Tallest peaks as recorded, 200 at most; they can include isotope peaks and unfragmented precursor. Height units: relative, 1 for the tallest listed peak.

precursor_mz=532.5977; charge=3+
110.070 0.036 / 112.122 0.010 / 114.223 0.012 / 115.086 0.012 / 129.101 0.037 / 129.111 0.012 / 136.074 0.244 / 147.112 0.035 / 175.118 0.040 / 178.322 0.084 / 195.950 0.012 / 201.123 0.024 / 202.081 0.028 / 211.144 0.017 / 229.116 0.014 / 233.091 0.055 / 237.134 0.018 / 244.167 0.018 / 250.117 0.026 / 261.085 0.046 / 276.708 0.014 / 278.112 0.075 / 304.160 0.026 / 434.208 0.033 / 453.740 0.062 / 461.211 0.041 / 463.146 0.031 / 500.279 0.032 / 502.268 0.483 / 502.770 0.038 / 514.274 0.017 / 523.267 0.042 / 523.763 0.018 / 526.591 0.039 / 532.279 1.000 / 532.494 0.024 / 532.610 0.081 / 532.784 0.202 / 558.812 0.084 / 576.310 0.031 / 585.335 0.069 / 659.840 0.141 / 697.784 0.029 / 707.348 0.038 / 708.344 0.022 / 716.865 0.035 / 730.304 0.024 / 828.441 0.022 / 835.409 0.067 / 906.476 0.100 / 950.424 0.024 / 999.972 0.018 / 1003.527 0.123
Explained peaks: 147.112: y_1+; 585.335: y_5+; 906.476: y_8+; 453.740: y_8++; 1003.527: y_9+; 502.268: y_9++; 558.812: y_10++; 659.840: y_12++; 716.865: y_13++; 278.112: b_2+; 129.101: y_1-H2O+; 261.085: b_2-NH3+; 463.146: b_4-NH3+; 250.117: a_2+; 526.591: precursor-H2O+++; 201.123: DL-CO internal; 202.081: NS internal; 211.144: LP internal; 229.116: DL internal; 110.070: Imm-H; 136.074: Imm-Y; 502.770: y_9++ M+1
Top candidate: YNSDLPPSHPQNVK
Confidence: 99%
Close rivals: none found
Chemical formula: C70H106N20O23 | Monoisotopic mass: 1594.7740 Da | Mass error: -1.7 ppm | Share of listed intensity explained: 46% | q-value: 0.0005 | Precursor neutral mass: 1594.771 Da | Residues whose order the peaks leave open: S3-D4, P7-H9, P10-V13

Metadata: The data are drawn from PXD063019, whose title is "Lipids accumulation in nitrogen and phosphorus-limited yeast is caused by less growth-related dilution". Organisms in this study: Yarrowia lipolytica and Rhodotorula toruloides. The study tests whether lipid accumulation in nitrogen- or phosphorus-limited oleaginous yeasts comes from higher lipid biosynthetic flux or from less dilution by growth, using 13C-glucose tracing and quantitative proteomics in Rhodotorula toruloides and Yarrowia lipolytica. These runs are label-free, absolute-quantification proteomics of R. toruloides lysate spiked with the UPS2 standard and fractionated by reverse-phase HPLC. Experimental condition: strain: IFO0880; material: cells; method: label-free data-dependent acquisition, Orbitrap Fusion Lumos. The peptides come from proteins digested with trypsin. How were the ions fragmented? By HCD.